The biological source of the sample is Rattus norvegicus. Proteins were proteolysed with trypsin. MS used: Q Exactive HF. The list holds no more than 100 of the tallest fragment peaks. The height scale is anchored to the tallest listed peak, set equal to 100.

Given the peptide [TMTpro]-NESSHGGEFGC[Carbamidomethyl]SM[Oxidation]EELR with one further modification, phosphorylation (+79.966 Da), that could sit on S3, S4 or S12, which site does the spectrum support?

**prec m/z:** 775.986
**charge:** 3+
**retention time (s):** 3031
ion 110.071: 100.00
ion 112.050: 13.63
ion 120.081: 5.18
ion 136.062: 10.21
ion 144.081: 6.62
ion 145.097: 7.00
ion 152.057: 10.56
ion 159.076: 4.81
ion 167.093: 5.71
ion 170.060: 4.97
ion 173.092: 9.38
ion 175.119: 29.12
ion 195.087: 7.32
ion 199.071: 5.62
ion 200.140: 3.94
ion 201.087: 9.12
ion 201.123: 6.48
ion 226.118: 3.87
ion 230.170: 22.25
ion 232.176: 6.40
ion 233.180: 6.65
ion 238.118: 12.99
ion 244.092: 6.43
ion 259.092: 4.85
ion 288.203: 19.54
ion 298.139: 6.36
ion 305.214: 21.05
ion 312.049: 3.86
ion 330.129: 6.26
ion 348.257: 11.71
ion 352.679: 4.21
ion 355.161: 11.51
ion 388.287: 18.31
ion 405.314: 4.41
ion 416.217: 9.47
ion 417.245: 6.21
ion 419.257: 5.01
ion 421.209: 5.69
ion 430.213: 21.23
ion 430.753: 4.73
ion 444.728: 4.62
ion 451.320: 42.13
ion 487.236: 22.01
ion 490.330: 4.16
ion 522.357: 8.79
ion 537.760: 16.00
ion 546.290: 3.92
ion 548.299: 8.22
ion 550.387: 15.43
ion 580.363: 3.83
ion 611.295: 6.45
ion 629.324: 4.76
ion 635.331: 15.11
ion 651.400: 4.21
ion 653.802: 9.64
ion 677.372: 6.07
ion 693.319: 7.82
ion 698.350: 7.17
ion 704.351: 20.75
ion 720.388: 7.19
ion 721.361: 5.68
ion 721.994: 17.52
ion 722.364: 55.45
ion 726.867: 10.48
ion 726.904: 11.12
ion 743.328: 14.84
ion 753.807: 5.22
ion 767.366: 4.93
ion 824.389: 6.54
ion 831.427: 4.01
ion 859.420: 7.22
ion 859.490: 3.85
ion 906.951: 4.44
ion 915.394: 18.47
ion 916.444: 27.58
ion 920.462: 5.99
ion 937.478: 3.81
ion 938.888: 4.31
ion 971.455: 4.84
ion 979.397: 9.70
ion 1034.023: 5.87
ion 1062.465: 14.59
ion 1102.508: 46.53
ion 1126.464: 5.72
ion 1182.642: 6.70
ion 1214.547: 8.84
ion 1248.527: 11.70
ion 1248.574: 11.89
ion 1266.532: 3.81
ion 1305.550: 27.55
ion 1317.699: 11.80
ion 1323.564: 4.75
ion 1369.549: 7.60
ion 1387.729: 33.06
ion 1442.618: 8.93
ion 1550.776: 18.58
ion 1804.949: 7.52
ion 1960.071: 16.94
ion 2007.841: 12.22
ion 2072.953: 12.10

The site is S12: [TMTpro]-NESSHGGEFGC[Carbamidomethyl]S[Phospho]M[Oxidation]EELR. Agreement with b4 at 722.364, b6 at 916.444 and b8 at 1102.508 is found for S12 but not for S4. The observation of b4 at 722.364, b6 at 916.444 and b8 at 1102.508 is consistent with S12 and inconsistent with S3.

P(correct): 99%
Explained peaks:
  175.12 y1
  288.20 y2
  417.25 y3
  546.29 y4
  693.32 y5
  419.26 b1
  548.30 b2
  635.33 b3
  722.36 b4
  859.42 b5
  430.21 b5^2
  916.44 b6
  487.24 b7^2
  1102.51 b8
  653.80 b10^2
  629.32 y5-64
  979.40 y8-98
  1126.46 y9-98
  1369.55 y12-98
  753.81 y13-98^2
  704.35 b4-18
  421.21 b5-18^2
  831.43 a5
  743.33 prec-98^3
  244.09 int(GGE)
  110.07 imm H
  120.08 imm F
  305.21 intact tag